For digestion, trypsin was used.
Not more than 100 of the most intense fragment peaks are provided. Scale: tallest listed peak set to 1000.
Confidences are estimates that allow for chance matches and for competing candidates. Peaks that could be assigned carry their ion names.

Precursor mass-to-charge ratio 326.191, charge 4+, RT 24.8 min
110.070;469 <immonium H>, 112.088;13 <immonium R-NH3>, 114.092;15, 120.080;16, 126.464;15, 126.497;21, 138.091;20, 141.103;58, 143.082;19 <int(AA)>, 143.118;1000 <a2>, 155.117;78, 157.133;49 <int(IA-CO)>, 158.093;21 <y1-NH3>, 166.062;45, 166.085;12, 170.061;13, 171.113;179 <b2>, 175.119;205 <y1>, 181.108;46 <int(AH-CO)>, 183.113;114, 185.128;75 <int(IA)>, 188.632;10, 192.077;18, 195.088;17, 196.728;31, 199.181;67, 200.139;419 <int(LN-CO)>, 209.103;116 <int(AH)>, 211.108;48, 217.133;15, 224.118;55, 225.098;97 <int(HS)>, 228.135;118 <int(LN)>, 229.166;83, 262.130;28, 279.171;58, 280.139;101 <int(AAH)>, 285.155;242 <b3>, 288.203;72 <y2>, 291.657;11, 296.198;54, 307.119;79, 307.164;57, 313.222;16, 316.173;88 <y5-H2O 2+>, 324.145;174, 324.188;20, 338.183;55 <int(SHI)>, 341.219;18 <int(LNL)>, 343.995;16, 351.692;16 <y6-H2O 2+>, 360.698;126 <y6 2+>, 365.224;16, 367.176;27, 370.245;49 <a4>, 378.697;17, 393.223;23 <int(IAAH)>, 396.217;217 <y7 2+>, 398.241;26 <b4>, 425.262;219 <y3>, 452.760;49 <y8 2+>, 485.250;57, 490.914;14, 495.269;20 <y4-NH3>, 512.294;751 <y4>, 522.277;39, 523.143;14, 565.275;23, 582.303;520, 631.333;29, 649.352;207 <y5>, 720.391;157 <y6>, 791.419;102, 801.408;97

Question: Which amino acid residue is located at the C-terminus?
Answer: Arginine (R).

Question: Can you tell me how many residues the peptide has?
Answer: The peptide is 12 residues long.

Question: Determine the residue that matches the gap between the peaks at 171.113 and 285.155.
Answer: The gap amounts to 114.042; the matching residue is asparagine (N) at residue mass 114.043.

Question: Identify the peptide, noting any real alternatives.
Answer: GLNLIAAHSHIR
Assignment confidence: secure, 99%

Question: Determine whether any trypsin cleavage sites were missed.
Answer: Zero missed sites.

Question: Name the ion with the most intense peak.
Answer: It is a2 at m/z 143.118: the first 2 residues (GL), charge 1+, minus CO.